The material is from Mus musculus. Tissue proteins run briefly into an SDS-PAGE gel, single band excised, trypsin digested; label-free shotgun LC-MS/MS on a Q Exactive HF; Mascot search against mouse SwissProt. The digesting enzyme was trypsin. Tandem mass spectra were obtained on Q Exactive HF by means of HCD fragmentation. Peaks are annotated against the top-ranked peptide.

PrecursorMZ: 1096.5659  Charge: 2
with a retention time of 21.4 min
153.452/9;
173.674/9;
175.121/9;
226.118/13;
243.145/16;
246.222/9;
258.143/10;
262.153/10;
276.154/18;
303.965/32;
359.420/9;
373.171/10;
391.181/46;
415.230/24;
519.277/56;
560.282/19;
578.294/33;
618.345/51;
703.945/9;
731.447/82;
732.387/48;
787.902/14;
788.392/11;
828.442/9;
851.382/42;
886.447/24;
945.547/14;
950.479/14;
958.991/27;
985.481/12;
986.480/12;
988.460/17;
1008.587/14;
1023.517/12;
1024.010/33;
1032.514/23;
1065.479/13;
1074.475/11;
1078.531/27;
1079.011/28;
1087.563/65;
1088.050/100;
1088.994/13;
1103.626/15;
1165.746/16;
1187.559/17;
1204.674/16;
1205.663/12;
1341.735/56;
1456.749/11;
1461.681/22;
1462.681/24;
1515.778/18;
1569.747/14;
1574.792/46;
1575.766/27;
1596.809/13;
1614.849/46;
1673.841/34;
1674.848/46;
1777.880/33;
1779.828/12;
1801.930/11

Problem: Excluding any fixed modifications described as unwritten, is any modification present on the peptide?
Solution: The answer is no.

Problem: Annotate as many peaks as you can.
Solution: y(2) 276.154 | y(3) 391.181 | y(4) 519.277 | y(5) 618.345 | y(8) 945.547 | y(10) 1103.626 | y(11) 1204.674 | y(12) 1341.735 | y(13) 1456.749 | y(15) 1614.849 | y(16) 1777.880 | b(4) 415.230 | b(5) 578.294 | b(8) 851.382 | b(9) 988.460 | b(14) 1461.681 | b(15) 1574.792 | b(15)(2+) 787.902 | b(16) 1673.841 | b(17) 1801.930 | b(18)(2+) 958.991 | b(19)(2+) 1023.517 | y(2)-H2O 258.143 | y(3)-H2O 373.171 | y(15)-H2O 1596.809 | b(5)-H2O 560.282 | b(18)-NH3(2+) 950.479 | prec-H2O(2+) 1087.563 | prec-NH3(2+) 1088.050 | int NK 243.145 | b(14) M+1 1462.681 | b(16) M+1 1674.848

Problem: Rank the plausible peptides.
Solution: ATNKYGTDHTSATLIVKDEK
Probability correct: 0.99
Other candidates: none in contention